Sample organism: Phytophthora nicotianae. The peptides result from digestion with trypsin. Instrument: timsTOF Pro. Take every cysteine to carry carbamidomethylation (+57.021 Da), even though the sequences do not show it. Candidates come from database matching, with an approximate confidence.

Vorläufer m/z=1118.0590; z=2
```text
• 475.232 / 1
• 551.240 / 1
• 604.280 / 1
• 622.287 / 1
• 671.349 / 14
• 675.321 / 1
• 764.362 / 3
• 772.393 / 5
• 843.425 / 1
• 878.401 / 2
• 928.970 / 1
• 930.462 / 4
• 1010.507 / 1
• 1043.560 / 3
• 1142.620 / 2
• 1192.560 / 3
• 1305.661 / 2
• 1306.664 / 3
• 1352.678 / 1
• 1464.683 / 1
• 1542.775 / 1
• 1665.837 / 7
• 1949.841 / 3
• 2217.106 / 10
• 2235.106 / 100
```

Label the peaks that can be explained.
precursor	2235.106
y7	671.349
y8	772.393
y10	930.462
b12	1192.560
y11	1043.560
b13 isotope	1306.664
b8	764.362
b13	1305.661
y12	1142.620
b9	878.401
y9	843.425
y20^2+	928.970
y5	475.232
b6-H2O	604.280
b7-H2O	675.321
b5	551.240
b6	622.287
y21^2+	1010.507
y16	1542.775

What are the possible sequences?
TNYATAAANSQVISATPVGADGR (prob. 99%)

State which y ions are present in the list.
y5, y7, y8, y9, y10, y11, y12, y16, y20 and y21.

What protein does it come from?
Titin (L914_14944, W2MTN9), residues 7491 to 7513; number of other genes with the same peptide: 4.

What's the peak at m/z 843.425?
The peak at m/z 843.425 is y9: the last 9 residues (ATPVGADGR), charge 1+.